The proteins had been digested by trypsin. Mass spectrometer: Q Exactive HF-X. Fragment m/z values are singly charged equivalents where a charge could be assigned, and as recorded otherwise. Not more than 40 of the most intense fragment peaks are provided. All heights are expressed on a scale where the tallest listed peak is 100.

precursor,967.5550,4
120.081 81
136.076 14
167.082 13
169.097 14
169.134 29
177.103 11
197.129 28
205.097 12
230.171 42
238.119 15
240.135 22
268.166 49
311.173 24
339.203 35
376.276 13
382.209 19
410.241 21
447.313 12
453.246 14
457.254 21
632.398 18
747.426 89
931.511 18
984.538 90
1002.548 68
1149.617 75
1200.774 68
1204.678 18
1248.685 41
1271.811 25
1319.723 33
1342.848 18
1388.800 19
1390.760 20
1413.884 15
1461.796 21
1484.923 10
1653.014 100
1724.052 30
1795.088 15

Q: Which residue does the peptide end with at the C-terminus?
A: K, lysine.

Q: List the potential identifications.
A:
  (tmt)-AFLADPSAFVAAAPVAAATTAAPAAAAAPAK(tmt)VEAK(tmt) [99%]

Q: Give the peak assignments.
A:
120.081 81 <immonium F>
136.076 14 <?>
167.082 13 <?>
169.097 14 <internal AP>
169.134 29 <internal PV-CO>
177.103 11 <?>
197.129 28 <internal PV>
205.097 12 <?>
230.171 42 <intact tag>
238.119 15 <?>
240.135 22 <internal AAP>
268.166 49 <internal APV>
311.173 24 <internal AAAP>
339.203 35 <internal AAPV>
376.276 13 <y1>
382.209 19 <internal PAAAA>
410.241 21 <internal PVAAA>
447.313 12 <y2>
453.246 14 <internal PAAAAA>
457.254 21 <?>
632.398 18 <b4>
747.426 89 <b5>
931.511 18 <b7>
984.538 90 <b8-H2O>
1002.548 68 <b8>
1149.617 75 <b9>
1200.774 68 <y7>
1204.678 18 <?>
1248.685 41 <b10>
1271.811 25 <y8>
1319.723 33 <b11>
1342.848 18 <y9>
1388.800 19 <?>
1390.760 20 <b12>
1413.884 15 <y10>
1461.796 21 <b13>
1484.923 10 <y11>
1653.014 100 <y13>
1724.052 30 <y14>
1795.088 15 <y15>

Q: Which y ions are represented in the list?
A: y1, y2, y7, y8, y9, y10, y11, y13, y14 and y15.